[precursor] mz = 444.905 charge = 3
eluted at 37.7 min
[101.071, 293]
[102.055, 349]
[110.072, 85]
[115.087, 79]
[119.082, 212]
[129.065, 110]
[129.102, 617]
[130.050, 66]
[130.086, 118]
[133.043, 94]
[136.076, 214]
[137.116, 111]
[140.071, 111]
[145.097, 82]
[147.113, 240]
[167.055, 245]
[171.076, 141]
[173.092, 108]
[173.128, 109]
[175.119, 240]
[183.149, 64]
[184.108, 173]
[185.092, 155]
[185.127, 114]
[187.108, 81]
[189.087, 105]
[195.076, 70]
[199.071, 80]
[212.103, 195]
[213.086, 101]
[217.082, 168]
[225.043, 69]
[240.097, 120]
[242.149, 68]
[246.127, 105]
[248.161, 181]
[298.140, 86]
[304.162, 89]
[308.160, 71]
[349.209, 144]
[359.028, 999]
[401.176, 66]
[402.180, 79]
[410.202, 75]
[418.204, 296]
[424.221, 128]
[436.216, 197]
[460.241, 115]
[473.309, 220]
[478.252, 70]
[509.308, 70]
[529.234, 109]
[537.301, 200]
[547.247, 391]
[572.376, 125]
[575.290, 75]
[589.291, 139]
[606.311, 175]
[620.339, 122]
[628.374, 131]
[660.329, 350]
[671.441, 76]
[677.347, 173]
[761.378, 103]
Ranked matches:
1. ESKPLTAQQ(+0.98)TTK (good, 95%)
Modified residues: deamidation on Q9
Chemical formula: C56H97N15O22
Explained intensity: 37%
Cleavages seen: 8 of 11
Species: Homo sapiens
Measured neutral mass: 1331.693 Da
Marked peaks: 147.11: y1, 248.16: y2, 349.21: y3, 478.25: y4, 606.31: y5, 677.35: y6, 217.08: b2, 173.09: b3^2+, 129.10: y1-H2O, 130.09: y1-NH3, 460.24: y4-H2O, 589.29: y5-NH3, 660.33: y6-NH3, 761.38: y7-NH3, 199.07: b2-H2O, 424.22: b4-H2O, 537.30: b5-H2O, 102.06: a1, 189.09: a2, 101.07: imm Q

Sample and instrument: Sampled organism(s): Homo sapiens. Protease for the digest: trypsin. MS/MS fragmentation: HCD.